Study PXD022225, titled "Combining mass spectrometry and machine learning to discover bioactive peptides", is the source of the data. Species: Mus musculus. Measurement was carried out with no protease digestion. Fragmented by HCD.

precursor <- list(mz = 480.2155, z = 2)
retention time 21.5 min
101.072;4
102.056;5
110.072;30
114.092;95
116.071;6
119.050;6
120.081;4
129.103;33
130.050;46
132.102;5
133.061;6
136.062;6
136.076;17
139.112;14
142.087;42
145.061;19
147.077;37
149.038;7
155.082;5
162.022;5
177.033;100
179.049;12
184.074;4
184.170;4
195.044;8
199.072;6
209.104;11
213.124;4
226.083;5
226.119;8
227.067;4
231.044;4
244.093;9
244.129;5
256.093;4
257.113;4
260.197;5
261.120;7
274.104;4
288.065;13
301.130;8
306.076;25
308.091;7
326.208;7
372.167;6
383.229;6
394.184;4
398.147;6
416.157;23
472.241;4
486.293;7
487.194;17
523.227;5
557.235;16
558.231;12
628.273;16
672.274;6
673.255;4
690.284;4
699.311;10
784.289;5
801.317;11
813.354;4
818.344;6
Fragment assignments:
147.077 → y1
261.120 → y2
818.344 → y7
142.087 → b1
257.113 → b2
557.235 → b4
628.273 → b5
699.311 → b6
813.354 → b7
130.050 → y1-17
244.093 → y2-17
523.227 → y5-17
801.317 → y7-17
114.092 → a1
209.104 → internal HA
301.130 → internal YH
372.167 → internal YHA
394.184 → internal HAAN
416.157 → internal DYH
487.194 → internal DYHA
101.072 → Q immonium
110.072 → H immonium
136.076 → Y immonium
Leading candidate: (ac)-VDYHAANQ
Probability: 99%
PTMs: acetylation on the N-terminus | Molecular formula: C41H58N12O15 | Calculated monoisotopic mass: 958.4145 Da | Precursor error: +2.1 ppm | Share of listed intensity explained: 51% | Bonds covered: 6 of 7 | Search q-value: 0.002 | Protein: Alpha-actinin-4 (Actn4, P57780)